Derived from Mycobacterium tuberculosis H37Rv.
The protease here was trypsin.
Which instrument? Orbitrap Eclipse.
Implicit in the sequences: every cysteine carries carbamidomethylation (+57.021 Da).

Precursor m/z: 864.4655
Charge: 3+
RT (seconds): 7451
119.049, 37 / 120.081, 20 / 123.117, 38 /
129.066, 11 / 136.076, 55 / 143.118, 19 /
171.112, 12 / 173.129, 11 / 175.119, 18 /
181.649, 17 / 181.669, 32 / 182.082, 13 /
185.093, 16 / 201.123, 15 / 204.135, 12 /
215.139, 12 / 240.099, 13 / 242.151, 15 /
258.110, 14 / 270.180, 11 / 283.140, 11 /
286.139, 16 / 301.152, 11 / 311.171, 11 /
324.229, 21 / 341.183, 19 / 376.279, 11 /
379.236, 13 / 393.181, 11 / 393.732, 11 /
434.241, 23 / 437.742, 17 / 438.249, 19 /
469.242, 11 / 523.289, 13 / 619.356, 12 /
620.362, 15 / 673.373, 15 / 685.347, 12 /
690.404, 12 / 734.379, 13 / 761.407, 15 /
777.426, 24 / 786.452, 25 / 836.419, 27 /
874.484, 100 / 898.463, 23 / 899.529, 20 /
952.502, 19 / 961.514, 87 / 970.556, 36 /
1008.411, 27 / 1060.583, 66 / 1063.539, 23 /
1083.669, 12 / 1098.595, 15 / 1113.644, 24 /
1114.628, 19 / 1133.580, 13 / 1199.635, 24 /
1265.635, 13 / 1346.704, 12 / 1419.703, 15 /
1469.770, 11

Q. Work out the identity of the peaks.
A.
y1 +R	175.119
y5	619.356
y6 +A	690.404
y7 +S	777.426
y8 +P	874.484
y8^2	437.742
y9 +S	961.514
y10 +V	1060.583
y13^2 +DGI	673.373
b2 +IG	171.112
b3 +V	270.180
b7	685.347
b11	1133.580
b10-H2O	952.502
a2	143.118
internal-TAQ-H2O	283.140
internal-LDG	286.139
internal-TAQ	301.152
imm. Y	136.076

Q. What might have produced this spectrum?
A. IGVTAQDLTAYLDGIVSPSASLMIR, almost certain

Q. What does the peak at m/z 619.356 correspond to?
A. The peak at m/z 619.356 comes from y5, that is, the last 5 residues (SLMIR), charge 1+.